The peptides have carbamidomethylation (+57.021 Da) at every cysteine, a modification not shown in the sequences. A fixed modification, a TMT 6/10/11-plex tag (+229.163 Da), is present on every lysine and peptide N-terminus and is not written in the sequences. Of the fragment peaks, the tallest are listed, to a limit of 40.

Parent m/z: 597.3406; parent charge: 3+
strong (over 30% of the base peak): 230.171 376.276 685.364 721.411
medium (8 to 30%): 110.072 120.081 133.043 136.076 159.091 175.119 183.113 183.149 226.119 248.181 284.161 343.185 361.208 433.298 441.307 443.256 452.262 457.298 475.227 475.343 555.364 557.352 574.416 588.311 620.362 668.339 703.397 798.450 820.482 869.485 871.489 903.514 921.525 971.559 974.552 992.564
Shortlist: {"NIYTVTALPIGNER": "99%"}
Theoretical neutral mass: 1788.9937 Da
Share of listed intensity explained: 58%
Bond coverage: 10 of 13
Protein's organism: Rattus norvegicus
Precursor neutral mass: 1789.000 Da
What each peak is: 175.119 y1, 475.227 y4, 588.311 y5, 685.364 y6, 343.185 y6++, 798.450 y7, 869.485 y8, 457.298 b2, 620.362 b3, 721.411 b4, 820.482 b5, 921.525 b6, 992.564 b7, 668.339 y6-NH3, 703.397 b4-H2O, 903.514 b6-H2O, 974.552 b7-H2O, 136.076 imm(Y), 230.171 tag ion

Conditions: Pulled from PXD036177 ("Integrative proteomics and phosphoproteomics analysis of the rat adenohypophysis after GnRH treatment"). This one is from Rattus norvegicus. Recorded for this sample: material: adenohypophysis; multiplexed conditions: negative control and GnRH (gonadorelin) treated. Enzymatic digestion was performed using trypsin. Precursors were fragmented using HCD; instrument: Q Exactive HF.